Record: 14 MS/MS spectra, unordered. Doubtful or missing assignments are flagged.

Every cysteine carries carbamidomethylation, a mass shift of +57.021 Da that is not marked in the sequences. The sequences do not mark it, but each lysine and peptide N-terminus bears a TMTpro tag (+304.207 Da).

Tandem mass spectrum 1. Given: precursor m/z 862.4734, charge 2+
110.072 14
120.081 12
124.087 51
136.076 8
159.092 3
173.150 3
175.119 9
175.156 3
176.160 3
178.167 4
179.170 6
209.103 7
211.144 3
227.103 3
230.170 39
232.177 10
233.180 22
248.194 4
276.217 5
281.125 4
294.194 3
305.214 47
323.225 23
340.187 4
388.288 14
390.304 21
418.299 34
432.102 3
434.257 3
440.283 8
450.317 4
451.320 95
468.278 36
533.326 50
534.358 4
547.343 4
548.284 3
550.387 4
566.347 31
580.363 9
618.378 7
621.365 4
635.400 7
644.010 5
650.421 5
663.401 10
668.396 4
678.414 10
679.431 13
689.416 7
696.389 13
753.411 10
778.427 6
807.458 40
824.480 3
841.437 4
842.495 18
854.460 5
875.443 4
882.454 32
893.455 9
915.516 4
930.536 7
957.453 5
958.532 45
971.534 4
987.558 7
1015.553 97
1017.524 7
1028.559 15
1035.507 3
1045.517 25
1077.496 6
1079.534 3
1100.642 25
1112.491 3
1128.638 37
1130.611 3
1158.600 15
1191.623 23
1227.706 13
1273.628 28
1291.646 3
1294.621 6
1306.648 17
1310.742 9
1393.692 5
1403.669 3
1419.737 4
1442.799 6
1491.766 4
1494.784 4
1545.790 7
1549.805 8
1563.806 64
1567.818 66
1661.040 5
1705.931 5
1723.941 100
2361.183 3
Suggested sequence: IDYGEYIDK
Posterior probability: 0.99
Formula: C67[13C]14H124N12[15N]4O24
Cleavages seen: 8 of 8
Labelled peaks: [(136.076, "immonium Y"), (305.214, "tag ion"), (390.304, "a1"), (418.299, "b1"), (451.320, "y1"), (533.326, "b2"), (566.347, "y2"), (668.396, "a3"), (679.431, "y3"), (696.389, "b3"), (753.411, "b4"), (824.480, "y4-H2O"), (842.495, "y4"), (854.460, "a5"), (882.454, "b5"), (971.534, "y5"), (1017.524, "a6"), (1028.559, "y6"), (1045.517, "b6"), (1130.611, "a7"), (1158.600, "b7"), (1191.623, "y7"), (1273.628, "b8"), (1306.648, "y8"), (1723.941, "precursor")]

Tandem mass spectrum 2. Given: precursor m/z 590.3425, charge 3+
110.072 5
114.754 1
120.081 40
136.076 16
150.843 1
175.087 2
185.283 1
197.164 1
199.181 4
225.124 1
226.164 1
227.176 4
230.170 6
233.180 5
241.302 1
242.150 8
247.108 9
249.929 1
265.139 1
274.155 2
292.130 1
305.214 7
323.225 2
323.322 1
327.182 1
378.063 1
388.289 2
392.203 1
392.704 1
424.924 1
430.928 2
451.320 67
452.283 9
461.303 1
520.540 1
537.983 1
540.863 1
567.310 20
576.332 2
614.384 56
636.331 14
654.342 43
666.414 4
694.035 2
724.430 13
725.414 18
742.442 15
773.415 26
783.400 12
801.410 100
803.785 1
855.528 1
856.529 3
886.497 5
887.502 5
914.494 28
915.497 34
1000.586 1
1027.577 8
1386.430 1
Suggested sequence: FDSFLLQYK
Posterior probability: 0.45
Alternative assignments: FDSFIIQYK, 0.45; FDSFLIQYK, 0.05
I/L variants: identical fragment masses.
Labelled peaks for the first candidate: [(120.081, "immonium F"), (136.076, "immonium Y"), (199.181, "internal LL-CO"), (226.164, "y1++"), (227.176, "internal LL"), (242.150, "internal LQ"), (292.130, "internal QY"), (305.214, "tag ion"), (451.320, "y1"), (452.283, "b1"), (567.310, "b2"), (614.384, "y2"), (636.331, "b3-H2O"), (654.342, "b3"), (724.430, "y3-H2O"), (725.414, "y3-NH3"), (742.442, "y3"), (773.415, "a4"), (783.400, "b4-H2O"), (801.410, "b4"), (855.528, "y4"), (886.497, "a5"), (887.502, "a5 13C"), (914.494, "b5"), (1027.577, "b6")]

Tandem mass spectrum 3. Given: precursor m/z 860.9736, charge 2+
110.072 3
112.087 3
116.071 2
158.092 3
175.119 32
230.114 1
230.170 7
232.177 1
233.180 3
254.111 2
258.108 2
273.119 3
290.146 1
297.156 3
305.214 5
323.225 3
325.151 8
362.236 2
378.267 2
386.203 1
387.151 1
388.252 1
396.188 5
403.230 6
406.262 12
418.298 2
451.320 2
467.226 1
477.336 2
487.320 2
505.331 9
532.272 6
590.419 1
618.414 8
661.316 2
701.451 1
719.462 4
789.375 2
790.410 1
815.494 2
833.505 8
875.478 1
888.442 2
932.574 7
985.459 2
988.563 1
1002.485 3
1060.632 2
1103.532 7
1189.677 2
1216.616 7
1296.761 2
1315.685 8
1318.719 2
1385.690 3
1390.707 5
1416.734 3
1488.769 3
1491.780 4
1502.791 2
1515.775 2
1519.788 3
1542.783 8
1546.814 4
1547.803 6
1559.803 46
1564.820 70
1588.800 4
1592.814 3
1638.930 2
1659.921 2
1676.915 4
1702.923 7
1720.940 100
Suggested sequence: TVLTNVQEELDR
Posterior probability: 0.99
Formula: C67[13C]7H126N18[15N]2O26
Cleavages seen: 11 of 11
Labelled peaks: [(112.087, "immonium R-NH3"), (158.092, "y1-NH3"), (175.119, "y1"), (273.119, "y2-NH3"), (290.146, "y2"), (305.214, "tag ion"), (378.267, "a1"), (386.203, "y3-NH3"), (387.151, "internal QEE"), (403.230, "y3"), (406.262, "b1"), (477.336, "a2"), (487.320, "b2-H2O"), (505.331, "b2"), (532.272, "y4"), (590.419, "a3"), (618.414, "b3"), (661.316, "y5"), (701.451, "b4-H2O"), (719.462, "b4"), (789.375, "y6"), (815.494, "b5-H2O"), (833.505, "b5"), (888.442, "y7"), (932.574, "b6"), (985.459, "y8-NH3"), (1002.485, "y8"), (1060.632, "b7"), (1103.532, "y9"), (1189.677, "b8"), (1216.616, "y10"), (1315.685, "y11"), (1318.719, "b9"), (1546.814, "b11"), (1720.940, "precursor")]

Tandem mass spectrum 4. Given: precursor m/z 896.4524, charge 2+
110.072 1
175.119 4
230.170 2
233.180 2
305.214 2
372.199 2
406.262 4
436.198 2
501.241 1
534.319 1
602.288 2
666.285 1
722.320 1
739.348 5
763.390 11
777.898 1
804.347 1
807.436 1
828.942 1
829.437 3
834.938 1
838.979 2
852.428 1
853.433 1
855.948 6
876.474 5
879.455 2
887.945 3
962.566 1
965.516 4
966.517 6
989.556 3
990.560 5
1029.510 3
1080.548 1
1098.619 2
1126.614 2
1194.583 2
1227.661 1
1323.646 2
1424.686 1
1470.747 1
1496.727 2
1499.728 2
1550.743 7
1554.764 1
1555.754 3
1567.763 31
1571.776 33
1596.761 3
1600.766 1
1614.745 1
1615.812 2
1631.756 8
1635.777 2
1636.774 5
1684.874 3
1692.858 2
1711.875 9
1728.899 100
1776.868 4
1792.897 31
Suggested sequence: TQNDLIHTENM[Oxidation]R
Posterior probability: 0.90
Formula: C67[13C]7H123N21[15N]2O26S
Cleavages seen: 10 of 11
Labelled peaks: [(110.072, "immonium H"), (175.119, "y1"), (305.214, "tag ion"), (372.199, "y3-CH4SO"), (406.262, "b1"), (436.198, "y3"), (501.241, "y4-CH4SO"), (534.319, "b2"), (602.288, "y5-CH4SO"), (666.285, "y5"), (739.348, "y6-CH4SO"), (763.390, "b4"), (852.428, "y7-CH4SO"), (876.474, "b5"), (887.945, "precursor-NH3++"), (965.516, "y8-CH4SO"), (989.556, "b6"), (1029.510, "y8"), (1080.548, "y9-CH4SO"), (1098.619, "a7"), (1126.614, "b7"), (1194.583, "y10-CH4SO"), (1227.661, "b8"), (1470.747, "b10"), (1600.766, "b11-NH3")]

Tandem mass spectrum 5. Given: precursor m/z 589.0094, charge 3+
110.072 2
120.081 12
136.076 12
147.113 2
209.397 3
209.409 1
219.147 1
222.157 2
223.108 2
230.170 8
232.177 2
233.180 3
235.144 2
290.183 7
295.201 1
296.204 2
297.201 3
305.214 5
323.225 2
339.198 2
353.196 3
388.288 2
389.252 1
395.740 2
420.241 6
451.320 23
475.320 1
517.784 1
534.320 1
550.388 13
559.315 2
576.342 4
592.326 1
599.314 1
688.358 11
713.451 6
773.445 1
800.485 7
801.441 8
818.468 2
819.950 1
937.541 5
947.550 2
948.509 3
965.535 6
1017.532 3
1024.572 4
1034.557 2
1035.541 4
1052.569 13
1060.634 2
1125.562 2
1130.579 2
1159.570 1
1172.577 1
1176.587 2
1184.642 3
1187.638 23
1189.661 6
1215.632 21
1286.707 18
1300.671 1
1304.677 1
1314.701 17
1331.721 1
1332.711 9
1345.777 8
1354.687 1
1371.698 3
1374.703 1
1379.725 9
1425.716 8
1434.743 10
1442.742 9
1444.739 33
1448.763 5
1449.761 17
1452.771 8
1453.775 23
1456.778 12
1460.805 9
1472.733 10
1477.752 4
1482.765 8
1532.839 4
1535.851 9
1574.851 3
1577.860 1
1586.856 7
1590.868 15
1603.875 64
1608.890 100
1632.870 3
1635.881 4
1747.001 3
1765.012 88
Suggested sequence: DRELFSYVK
Posterior probability: 0.99
Formula: C69[13C]14H131N15[15N]4O22
Cleavages seen: 8 of 8
Labelled peaks: [(120.081, "immonium F"), (136.076, "immonium Y"), (305.214, "tag ion"), (353.196, "b3++"), (420.241, "b1"), (451.320, "y1"), (517.784, "b6-H2O++"), (550.388, "y2"), (559.315, "b2-NH3"), (576.342, "b2"), (599.314, "b7-H2O++"), (688.358, "b3-NH3"), (713.451, "y3"), (800.485, "y4"), (801.441, "b4-NH3"), (818.468, "b4"), (937.541, "a5"), (947.550, "y5"), (948.509, "b5-NH3"), (965.535, "b5"), (1024.572, "a6"), (1034.557, "b6-H2O"), (1035.541, "b6-NH3"), (1052.569, "b6"), (1060.634, "y6"), (1187.638, "a7"), (1215.632, "b7"), (1286.707, "a8"), (1314.701, "b8"), (1345.777, "y8"), (1765.012, "precursor")]

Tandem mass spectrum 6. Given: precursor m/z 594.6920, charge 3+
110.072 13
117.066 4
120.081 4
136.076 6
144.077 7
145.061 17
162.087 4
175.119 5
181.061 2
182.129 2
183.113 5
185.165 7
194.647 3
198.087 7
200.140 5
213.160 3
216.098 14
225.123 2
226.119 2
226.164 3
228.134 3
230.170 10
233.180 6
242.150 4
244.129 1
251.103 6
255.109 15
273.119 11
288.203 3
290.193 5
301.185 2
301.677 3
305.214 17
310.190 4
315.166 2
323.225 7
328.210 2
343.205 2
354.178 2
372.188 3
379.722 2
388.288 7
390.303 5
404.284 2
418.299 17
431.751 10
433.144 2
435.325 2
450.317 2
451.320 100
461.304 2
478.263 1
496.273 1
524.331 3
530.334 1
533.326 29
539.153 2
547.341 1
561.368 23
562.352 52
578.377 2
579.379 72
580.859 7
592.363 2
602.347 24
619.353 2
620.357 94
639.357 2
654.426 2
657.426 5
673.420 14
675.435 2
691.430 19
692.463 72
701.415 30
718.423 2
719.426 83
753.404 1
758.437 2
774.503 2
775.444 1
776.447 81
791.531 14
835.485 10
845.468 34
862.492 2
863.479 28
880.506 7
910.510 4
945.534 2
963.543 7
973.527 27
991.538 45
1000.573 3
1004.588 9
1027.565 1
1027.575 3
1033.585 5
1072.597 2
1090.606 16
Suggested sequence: IDSVGSQVLQK
Posterior probability: 0.99
Formula: C66[13C]14H138N16[15N]4O24
Cleavages seen: 10 of 10
Labelled peaks: [(117.066, "internal GS-CO"), (145.061, "internal GS"), (185.165, "internal VL-CO"), (198.087, "internal SQ-H2O"), (200.140, "internal QV-CO"), (213.160, "internal VL"), (216.098, "internal SQ"), (226.119, "internal SVG-H2O"), (226.164, "y1++"), (228.134, "internal QV"), (242.150, "internal LQ"), (244.129, "internal SVG"), (255.109, "internal GSQ-H2O"), (273.119, "internal GSQ"), (290.193, "y2++"), (305.214, "tag ion"), (315.166, "internal SQV"), (372.188, "internal VGSQ"), (390.303, "a1"), (418.299, "b1"), (451.320, "y1"), (533.326, "b2"), (561.368, "y2-H2O"), (562.352, "y2-NH3"), (579.379, "y2"), (592.363, "a3"), (602.347, "b3-H2O"), (620.357, "b3"), (675.435, "y3-NH3"), (691.430, "a4"), (692.463, "y3"), (701.415, "b4-H2O"), (719.426, "b4"), (758.437, "b5-H2O"), (774.503, "y4-NH3"), (776.447, "b5"), (791.531, "y4"), (835.485, "a6"), (845.468, "b6-H2O"), (863.479, "b6"), (963.543, "a7"), (973.527, "b7-H2O"), (991.538, "b7"), (1072.597, "b8-H2O"), (1090.606, "b8")]

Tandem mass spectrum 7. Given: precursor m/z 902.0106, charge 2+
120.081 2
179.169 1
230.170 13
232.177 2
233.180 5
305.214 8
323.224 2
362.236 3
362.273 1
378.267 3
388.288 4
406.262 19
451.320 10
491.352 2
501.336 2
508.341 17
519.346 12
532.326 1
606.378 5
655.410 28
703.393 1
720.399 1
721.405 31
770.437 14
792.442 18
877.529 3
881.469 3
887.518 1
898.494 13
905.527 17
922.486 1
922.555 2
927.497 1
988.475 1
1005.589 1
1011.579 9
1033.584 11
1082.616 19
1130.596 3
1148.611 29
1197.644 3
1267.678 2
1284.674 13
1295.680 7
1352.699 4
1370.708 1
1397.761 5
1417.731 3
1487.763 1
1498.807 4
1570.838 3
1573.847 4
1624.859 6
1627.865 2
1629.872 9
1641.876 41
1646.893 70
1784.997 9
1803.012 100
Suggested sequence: TISDALQDFGK
Posterior probability: 0.99
Formula: C68[13C]14H133N15[15N]4O25
Cleavages seen: 10 of 10
Labelled peaks: [(120.081, "immonium F"), (305.214, "tag ion"), (378.267, "a1"), (406.262, "b1"), (451.320, "y1"), (491.352, "a2"), (501.336, "b2-H2O"), (508.341, "y2"), (519.346, "b2"), (606.378, "b3"), (655.410, "y3"), (703.393, "b4-H2O"), (721.405, "b4"), (770.437, "y4"), (792.442, "b5"), (877.529, "a6"), (881.469, "y5-NH3"), (887.518, "b6-H2O"), (898.494, "y5"), (905.527, "b6"), (1005.589, "a7"), (1011.579, "y6"), (1033.584, "b7"), (1082.616, "y7"), (1130.596, "b8-H2O"), (1148.611, "b8"), (1197.644, "y8"), (1267.678, "a9"), (1284.674, "y9"), (1295.680, "b9"), (1352.699, "b10"), (1397.761, "y10"), (1803.012, "precursor")]

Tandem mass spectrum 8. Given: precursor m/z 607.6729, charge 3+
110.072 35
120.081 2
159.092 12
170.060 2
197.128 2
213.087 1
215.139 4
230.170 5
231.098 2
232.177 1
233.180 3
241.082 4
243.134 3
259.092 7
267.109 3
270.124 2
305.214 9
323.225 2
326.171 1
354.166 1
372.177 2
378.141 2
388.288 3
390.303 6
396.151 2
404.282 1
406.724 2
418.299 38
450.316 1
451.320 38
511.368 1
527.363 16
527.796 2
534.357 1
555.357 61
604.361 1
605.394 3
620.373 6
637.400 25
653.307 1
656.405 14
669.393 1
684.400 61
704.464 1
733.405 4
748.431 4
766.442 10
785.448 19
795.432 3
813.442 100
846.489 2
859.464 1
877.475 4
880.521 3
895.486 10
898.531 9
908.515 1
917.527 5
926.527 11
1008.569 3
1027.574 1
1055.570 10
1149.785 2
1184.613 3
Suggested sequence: LHEEIEEWK
Posterior probability: 0.99
Formula: C71[13C]14H131N15[15N]4O24
Cleavages seen: 8 of 8
Labelled peaks: [(110.072, "immonium H"), (159.092, "immonium W"), (215.139, "internal EI-CO"), (231.098, "internal EE-CO"), (241.082, "internal EE-H2O"), (243.134, "internal EI"), (259.092, "internal EE"), (267.109, "internal HE"), (305.214, "tag ion"), (354.166, "internal EEI-H2O"), (372.177, "internal EEI"), (378.141, "internal HEE-H2O"), (390.303, "a1"), (396.151, "internal HEE"), (418.299, "b1"), (451.320, "y1"), (527.363, "a2"), (555.357, "b2"), (620.373, "y2-NH3"), (637.400, "y2"), (656.405, "a3"), (684.400, "b3"), (748.431, "y3-H2O"), (766.442, "y3"), (785.448, "a4"), (795.432, "b4-H2O"), (813.442, "b4"), (877.475, "y4-H2O"), (895.486, "y4"), (898.531, "a5"), (908.515, "b5-H2O"), (926.527, "b5"), (1008.569, "y5"), (1027.574, "a6"), (1055.570, "b6"), (1184.613, "b7")]

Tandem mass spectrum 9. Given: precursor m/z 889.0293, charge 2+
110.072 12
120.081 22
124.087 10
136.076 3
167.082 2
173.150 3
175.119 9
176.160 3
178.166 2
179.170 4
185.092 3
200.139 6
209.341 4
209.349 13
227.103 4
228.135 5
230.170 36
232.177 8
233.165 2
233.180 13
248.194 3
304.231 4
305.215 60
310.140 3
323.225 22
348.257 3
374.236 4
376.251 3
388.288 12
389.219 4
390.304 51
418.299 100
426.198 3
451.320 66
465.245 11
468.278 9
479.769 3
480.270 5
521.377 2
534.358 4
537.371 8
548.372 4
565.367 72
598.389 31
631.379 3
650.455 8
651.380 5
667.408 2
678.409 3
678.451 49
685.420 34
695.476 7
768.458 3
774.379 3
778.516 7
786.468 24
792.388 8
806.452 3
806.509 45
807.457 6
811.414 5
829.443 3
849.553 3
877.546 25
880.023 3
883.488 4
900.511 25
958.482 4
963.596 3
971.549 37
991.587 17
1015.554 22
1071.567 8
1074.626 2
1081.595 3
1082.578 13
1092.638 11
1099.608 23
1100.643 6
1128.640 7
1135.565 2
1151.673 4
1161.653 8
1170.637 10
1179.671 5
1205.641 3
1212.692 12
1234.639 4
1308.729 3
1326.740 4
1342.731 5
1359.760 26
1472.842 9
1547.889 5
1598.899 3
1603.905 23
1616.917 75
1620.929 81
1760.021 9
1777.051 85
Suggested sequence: IFLQANTSFK
Posterior probability: 0.99
Formula: C71[13C]14H135N15[15N]4O21
Cleavages seen: 9 of 9
Labelled peaks: [(120.081, "immonium F"), (305.215, "tag ion"), (389.219, "internal FLQ"), (390.304, "a1"), (418.299, "b1"), (451.320, "y1"), (537.371, "a2"), (565.367, "b2"), (598.389, "y2"), (650.455, "a3"), (667.408, "y3-H2O"), (678.451, "b3"), (685.420, "y3"), (768.458, "y4-H2O"), (778.516, "a4"), (786.468, "y4"), (806.509, "b4"), (849.553, "a5"), (877.546, "b5"), (880.023, "precursor-H2O++"), (883.488, "y5-NH3"), (900.511, "y5"), (963.596, "a6"), (971.549, "y6"), (991.587, "b6"), (1074.626, "b7-H2O"), (1081.595, "y7-H2O"), (1082.578, "y7-NH3"), (1092.638, "b7"), (1099.608, "y7"), (1151.673, "a8"), (1161.653, "b8-H2O"), (1179.671, "b8"), (1212.692, "y8"), (1308.729, "b9-H2O"), (1326.740, "b9"), (1342.731, "y9-NH3"), (1359.760, "y9"), (1777.051, "precursor")]

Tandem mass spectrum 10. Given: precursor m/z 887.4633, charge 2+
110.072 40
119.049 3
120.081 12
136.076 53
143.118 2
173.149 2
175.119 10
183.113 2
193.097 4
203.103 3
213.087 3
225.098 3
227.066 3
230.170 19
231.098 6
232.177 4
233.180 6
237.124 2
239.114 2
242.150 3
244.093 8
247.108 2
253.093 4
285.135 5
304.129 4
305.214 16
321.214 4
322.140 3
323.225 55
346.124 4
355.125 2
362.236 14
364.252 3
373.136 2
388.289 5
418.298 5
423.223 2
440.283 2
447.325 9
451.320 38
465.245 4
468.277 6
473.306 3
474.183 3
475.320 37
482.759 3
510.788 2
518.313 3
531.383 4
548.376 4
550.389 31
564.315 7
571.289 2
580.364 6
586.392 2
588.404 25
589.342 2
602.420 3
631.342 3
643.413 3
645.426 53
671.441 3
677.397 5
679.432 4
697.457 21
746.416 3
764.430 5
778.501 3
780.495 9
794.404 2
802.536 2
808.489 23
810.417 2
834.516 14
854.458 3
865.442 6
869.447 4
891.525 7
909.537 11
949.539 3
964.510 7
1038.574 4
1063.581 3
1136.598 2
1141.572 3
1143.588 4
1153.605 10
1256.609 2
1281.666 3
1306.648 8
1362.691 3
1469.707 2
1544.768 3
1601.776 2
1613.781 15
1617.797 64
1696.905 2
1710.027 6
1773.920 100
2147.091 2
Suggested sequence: YYYAVYEMVLR
Posterior probability: 0.90
Formula: C79[13C]7H125N15[15N]2O21S
Cleavages seen: 7 of 10
Labelled peaks: [(136.076, "immonium Y"), (175.119, "y1"), (305.214, "tag ion"), (440.283, "a1"), (468.277, "b1"), (518.313, "y4"), (631.342, "b2"), (794.404, "b3"), (810.417, "y6"), (865.442, "b4"), (964.510, "b5"), (1143.588, "y9"), (1256.609, "b7"), (1306.648, "y10"), (1773.920, "precursor")]

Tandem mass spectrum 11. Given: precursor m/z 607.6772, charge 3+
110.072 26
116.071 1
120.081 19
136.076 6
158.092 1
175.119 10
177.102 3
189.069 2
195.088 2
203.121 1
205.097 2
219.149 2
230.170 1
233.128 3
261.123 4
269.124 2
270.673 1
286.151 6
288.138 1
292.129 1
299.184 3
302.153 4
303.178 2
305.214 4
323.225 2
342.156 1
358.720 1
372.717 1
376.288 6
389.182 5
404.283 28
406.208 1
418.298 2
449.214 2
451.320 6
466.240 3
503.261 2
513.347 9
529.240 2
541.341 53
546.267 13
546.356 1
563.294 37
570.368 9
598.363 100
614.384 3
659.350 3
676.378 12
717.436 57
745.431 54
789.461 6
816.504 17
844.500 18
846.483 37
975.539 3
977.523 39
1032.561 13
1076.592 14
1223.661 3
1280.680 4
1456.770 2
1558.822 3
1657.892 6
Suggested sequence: VHGFVMGLLPYQR
Posterior probability: 0.99
Formula: C79[13C]7H134N20[15N]2O19S
Cleavages seen: 12 of 12
Labelled peaks: [(110.072, "immonium H"), (120.081, "immonium F"), (136.076, "immonium Y"), (158.092, "y1-NH3"), (175.119, "y1"), (177.102, "internal GF-CO"), (189.069, "internal MG"), (195.088, "internal HG"), (205.097, "internal GF"), (233.128, "internal PY-CO"), (261.123, "internal PY"), (286.151, "y2-NH3"), (288.138, "internal VMG"), (292.129, "internal YQ"), (302.153, "internal MGL"), (303.178, "y2"), (305.214, "tag ion"), (342.156, "internal HGF"), (376.288, "a1"), (389.182, "internal PYQ"), (404.283, "b1"), (449.214, "y3-NH3"), (466.240, "y3"), (513.347, "a2"), (541.341, "b2"), (546.267, "y4-NH3"), (563.294, "y4"), (570.368, "a3"), (598.363, "b3"), (659.350, "y5-NH3"), (676.378, "y5"), (717.436, "a4"), (745.431, "b4"), (789.461, "y6"), (816.504, "a5"), (844.500, "b5"), (846.483, "y7"), (975.539, "b6"), (977.523, "y8"), (1032.561, "b7"), (1076.592, "y9"), (1223.661, "y10"), (1280.680, "y11")]

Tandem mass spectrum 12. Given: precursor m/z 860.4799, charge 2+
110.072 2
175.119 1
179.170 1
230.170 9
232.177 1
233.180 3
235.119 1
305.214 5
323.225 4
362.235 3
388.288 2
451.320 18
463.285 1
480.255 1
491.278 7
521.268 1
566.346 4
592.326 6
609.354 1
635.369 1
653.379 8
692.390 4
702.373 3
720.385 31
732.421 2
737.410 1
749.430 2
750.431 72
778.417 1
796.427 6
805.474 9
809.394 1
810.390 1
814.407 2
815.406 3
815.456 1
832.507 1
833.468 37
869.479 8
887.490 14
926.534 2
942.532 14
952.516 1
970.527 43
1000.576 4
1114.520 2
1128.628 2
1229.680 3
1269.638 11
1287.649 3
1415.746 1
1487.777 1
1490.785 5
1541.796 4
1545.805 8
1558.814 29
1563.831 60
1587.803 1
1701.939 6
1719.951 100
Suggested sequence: GETQIHPSDK
Posterior probability: 0.99
Formula: C62[13C]14H124N16[15N]4O24
Cleavages seen: 9 of 9
Labelled peaks: [(110.072, "immonium H"), (235.119, "internal HP"), (305.214, "tag ion"), (362.235, "b1"), (451.320, "y1"), (463.285, "a2"), (480.255, "internal TQIH"), (491.278, "b2"), (566.346, "y2"), (592.326, "b3"), (635.369, "y3-H2O"), (653.379, "y3"), (692.390, "a4"), (702.373, "b4-H2O"), (720.385, "b4"), (732.421, "y4-H2O"), (750.431, "y4"), (805.474, "a5"), (815.456, "b5-H2O"), (833.468, "b5"), (869.479, "y5-H2O"), (887.490, "y5"), (942.532, "a6"), (952.516, "b6-H2O"), (970.527, "b6"), (1000.576, "y6"), (1128.628, "y7"), (1229.680, "y8"), (1269.638, "b9"), (1719.951, "precursor")]

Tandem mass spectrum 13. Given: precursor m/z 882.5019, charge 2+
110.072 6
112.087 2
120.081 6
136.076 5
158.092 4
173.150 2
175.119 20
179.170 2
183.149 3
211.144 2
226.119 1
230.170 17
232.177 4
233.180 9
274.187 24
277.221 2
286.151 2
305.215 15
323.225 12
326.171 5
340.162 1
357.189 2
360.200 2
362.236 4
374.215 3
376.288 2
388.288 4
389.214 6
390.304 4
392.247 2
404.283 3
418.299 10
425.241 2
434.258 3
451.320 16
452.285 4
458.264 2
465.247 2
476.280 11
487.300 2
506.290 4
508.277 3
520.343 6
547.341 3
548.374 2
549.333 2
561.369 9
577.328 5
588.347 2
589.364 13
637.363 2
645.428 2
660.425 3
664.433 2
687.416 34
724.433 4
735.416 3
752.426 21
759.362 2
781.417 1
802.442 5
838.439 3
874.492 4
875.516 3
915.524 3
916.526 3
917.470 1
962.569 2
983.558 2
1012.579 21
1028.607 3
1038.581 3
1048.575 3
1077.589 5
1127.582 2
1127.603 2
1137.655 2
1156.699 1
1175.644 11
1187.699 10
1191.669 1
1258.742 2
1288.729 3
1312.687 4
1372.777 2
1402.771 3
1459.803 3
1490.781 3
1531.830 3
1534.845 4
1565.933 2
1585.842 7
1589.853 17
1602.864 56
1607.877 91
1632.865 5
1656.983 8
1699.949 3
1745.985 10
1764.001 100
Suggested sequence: GNIYPIDVTIAQR
Posterior probability: 0.99
Formula: C73[13C]7H131N19[15N]2O23
Cleavages seen: 11 of 12
Labelled peaks: [(112.087, "immonium R-NH3"), (136.076, "immonium Y"), (158.092, "y1-NH3"), (175.119, "y1"), (286.151, "y2-NH3"), (305.215, "tag ion"), (326.171, "internal PID"), (357.189, "y3-NH3"), (362.236, "b1"), (374.215, "y3"), (425.241, "internal PIDV"), (458.264, "y8++"), (476.280, "b2"), (487.300, "y4"), (561.369, "a3"), (588.347, "y5"), (589.364, "b3"), (687.416, "y6"), (724.433, "a4"), (752.426, "b4"), (802.442, "y7"), (915.524, "y8"), (962.569, "b6"), (1012.579, "y9"), (1077.589, "b7"), (1175.644, "y10"), (1288.729, "y11"), (1372.777, "b10-H2O"), (1402.771, "y12"), (1764.001, "precursor")]

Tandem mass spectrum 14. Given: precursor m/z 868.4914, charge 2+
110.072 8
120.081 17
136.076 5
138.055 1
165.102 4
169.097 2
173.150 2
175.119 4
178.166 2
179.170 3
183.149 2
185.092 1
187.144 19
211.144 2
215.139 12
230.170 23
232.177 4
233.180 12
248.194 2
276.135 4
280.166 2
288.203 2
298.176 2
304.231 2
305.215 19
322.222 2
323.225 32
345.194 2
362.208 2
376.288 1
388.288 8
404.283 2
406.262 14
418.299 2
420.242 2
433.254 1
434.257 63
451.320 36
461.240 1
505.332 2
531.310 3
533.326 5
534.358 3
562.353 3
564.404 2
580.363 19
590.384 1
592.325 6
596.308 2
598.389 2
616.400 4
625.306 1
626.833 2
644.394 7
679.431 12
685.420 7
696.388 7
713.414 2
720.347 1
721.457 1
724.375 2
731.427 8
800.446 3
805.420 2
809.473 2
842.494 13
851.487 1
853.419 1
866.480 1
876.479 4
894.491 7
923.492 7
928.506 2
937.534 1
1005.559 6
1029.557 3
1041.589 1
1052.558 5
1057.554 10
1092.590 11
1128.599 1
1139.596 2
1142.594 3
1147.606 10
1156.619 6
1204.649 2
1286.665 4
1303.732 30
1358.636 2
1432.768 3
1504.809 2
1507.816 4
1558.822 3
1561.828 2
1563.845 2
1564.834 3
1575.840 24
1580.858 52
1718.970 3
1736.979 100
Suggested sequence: EPLSYYVEK
Posterior probability: 0.99
Formula: C69[13C]14H128N12[15N]4O23
Cleavages seen: 8 of 8
Labelled peaks: [(136.076, "immonium Y"), (280.166, "internal PLS-H2O"), (298.176, "internal PLS"), (305.215, "tag ion"), (406.262, "a1"), (434.257, "b1"), (451.320, "y1"), (461.240, "internal PLSY"), (531.310, "b2"), (562.353, "y2-H2O"), (580.363, "y2"), (616.400, "a3"), (644.394, "b3"), (679.431, "y3"), (713.414, "b4-H2O"), (731.427, "b4"), (842.494, "y4"), (876.479, "b5-H2O"), (894.491, "b5"), (1005.559, "y5"), (1029.557, "a6"), (1057.554, "b6"), (1092.590, "y6"), (1156.619, "b7")]

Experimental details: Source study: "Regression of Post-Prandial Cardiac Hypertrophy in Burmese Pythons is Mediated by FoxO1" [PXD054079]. Organism of origin: Python bivittatus. Enzyme: trypsin. The mass spectrometer used for acquisition was Q Exactive HF-X. Multiply charged fragments may be listed at their singly charged m/z, since the data were charge-deconvoluted.